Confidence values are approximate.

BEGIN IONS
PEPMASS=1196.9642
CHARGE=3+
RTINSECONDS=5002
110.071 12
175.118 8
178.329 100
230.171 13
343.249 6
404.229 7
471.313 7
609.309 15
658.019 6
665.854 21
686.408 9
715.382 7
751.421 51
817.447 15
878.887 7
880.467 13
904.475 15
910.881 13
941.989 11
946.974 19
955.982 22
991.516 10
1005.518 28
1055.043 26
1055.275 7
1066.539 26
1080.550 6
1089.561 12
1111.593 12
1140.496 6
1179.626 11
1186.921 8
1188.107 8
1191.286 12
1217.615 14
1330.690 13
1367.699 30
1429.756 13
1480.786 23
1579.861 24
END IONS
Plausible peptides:
1. [+229.1629]-LQSQMSGQQLVEQSHVVLSTLWEPHITQR (confidence 99%)
Modified residues: a TMT 6/10/11-plex tag on the N-terminus; Elemental formula: C154[13C]4H255N44[15N]O48S; Explained intensity: 67%; Backbone bonds with an ion: 19 of 28; Neutral mass: 3587.871 Da; Order taken from the database: S3-Q4, G7-Q8, E12-H15, S19-T20, P24-I26, T27-Q28
Labelled peaks:
751.421 y6
1367.699 y11
1005.518 b16++
1066.539 y8
1055.043 b17++
1579.861 y13
1480.786 y12
955.982 b15++
946.974 b15-H2O++
817.447 b5
904.475 b6
1217.615 b9
1429.756 b11
1330.690 b10
880.467 y7
230.171 tag ion
1111.593 b18++
110.071 immonium H
1191.286 prec-NH3+++
1089.561 b8
1179.626 y9
686.408 b4
175.118 y1
404.229 y3
471.313 b2
1080.550 y18++
343.249 b1

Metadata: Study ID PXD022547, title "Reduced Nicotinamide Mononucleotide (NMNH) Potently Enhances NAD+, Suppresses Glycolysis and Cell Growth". Biological source: Homo sapiens. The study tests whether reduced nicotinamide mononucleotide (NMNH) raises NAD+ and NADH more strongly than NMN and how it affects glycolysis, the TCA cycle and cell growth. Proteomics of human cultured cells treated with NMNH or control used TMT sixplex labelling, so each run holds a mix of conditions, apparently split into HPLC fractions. Experimental condition: material: cultured cells. Proteins were digested with trypsin. The mass spectrometer used was Orbitrap Fusion Lumos, with HCD as the fragmentation method.